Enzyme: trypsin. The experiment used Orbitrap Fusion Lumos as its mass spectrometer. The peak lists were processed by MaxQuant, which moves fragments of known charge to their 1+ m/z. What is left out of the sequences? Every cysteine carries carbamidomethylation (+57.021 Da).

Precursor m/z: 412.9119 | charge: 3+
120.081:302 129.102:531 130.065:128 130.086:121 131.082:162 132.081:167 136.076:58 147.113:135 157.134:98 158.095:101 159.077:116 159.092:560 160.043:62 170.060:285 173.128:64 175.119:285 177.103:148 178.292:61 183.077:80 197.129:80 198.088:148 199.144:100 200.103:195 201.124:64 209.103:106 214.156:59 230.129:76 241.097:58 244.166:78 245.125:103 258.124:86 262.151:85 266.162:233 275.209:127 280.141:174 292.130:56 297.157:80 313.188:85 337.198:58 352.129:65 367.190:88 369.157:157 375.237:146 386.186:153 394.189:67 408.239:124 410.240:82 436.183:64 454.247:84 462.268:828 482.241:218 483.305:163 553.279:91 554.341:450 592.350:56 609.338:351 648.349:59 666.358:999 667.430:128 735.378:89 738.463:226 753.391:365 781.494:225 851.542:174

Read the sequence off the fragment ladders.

The precursor m/z of 412.9119 at charge 3+ translates to a neutral mass of 1235.714 Da.

y fragments, read from the C-terminus, starting with one water and one proton (19.018):
y1 147.113: +128.095 = K
y2 275.209: +128.096 = K
y4 483.305: +208.096 = maybe A + H; order not shown
y5 554.341: +71.036 = A
y6 667.430: +113.089 = L/I
y7 738.463: +71.033 = A
y8 851.542: +113.079 = L/I
From the last y ion to the intact peptide (MH+): 385.18 = residues not identified by this step

Reading the b ions from the N-terminus, with a proton (1.007) as the start:
b2 258.124: +257.117 = maybe A + W, or E + Q; order not shown
b3 386.186: +128.062 = Q

Sequence with mass gaps: [gap 257.117]QLALA[gap 208.096]KK. Mass does not tell L from I, so L stands for either.

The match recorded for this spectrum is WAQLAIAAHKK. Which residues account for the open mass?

- WA: calculated 257.116, observed 257.117
- AH: calculated 208.096, observed 208.096
Its calculated mass is 1235.714 Da, and the precursor gives 1235.714.

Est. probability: 99%
Annotated peaks:
147.113	y1+
275.209	y2+
483.305	y4+
554.341	y5+
667.430	y6+
738.463	y7+
851.542	y8+
258.124	b2+
386.186	b3+
129.102	y1-H2O+
130.086	y1-NH3+
369.157	b3-NH3+
482.241	b4-NH3+
553.279	b5-NH3+
666.358	b6-NH3+
230.129	a2+
280.141	internal AAH
313.188	internal AQL
337.198	internal AHK
408.239	internal AAHK
159.092	imm. W